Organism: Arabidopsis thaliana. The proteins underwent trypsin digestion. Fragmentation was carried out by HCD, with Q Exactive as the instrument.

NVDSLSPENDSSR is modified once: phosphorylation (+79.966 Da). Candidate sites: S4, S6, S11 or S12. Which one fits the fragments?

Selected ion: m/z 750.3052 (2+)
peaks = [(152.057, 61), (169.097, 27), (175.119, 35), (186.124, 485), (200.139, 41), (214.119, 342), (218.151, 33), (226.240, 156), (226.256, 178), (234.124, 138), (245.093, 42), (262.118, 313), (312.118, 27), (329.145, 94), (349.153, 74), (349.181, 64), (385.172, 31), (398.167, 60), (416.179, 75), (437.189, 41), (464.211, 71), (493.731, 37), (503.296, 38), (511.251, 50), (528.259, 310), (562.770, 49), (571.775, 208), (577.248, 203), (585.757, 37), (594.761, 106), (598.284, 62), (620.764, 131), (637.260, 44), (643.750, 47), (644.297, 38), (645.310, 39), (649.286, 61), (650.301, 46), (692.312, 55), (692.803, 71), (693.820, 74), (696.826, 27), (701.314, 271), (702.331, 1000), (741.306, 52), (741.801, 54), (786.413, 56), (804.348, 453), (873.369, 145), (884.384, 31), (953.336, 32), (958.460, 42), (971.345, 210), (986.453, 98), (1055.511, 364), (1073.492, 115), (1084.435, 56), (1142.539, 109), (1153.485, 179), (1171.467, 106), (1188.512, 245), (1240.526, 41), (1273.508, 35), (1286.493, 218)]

The modified residue is S6: NVDSLS[+79.9663]PENDSSR. Modification at S6 explains b4 at 416.179, y8 at 971.345 and y9 at 1084.435; modification at S4 does not. It is S6, and not S11, that fits y3 at 349.181, y4 at 464.211 and y7 at 804.348. Take y3 at 349.181, y4 at 464.211 and y7 at 804.348: this evidence fits S6 and not S12.

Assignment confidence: secure
Peak annotations: 175.119 = y1, 349.181 = y3, 464.211 = y4, 804.348 = y7, 971.345 = y8, 1084.435 = y9, 1171.467 = y10, 1286.493 = y11, 643.750 = y11^2+, 214.119 = b2, 329.145 = b3, 416.179 = b4, 873.369 = y8-98, 953.336 = y8-18, 437.189 = y8-98^2+, 986.453 = y9-98, 493.731 = y9-98^2+, 1073.492 = y10-98, 1188.512 = y11-98, 594.761 = y11-98^2+, 644.297 = y12-98^2+, 312.118 = b3-17, 398.167 = b4-18, 511.251 = b5-18, 598.284 = b6-98, 186.124 = a2, 701.314 = prec-98^2+, 741.306 = prec-18^2+, 741.801 = prec-18^2+ 13C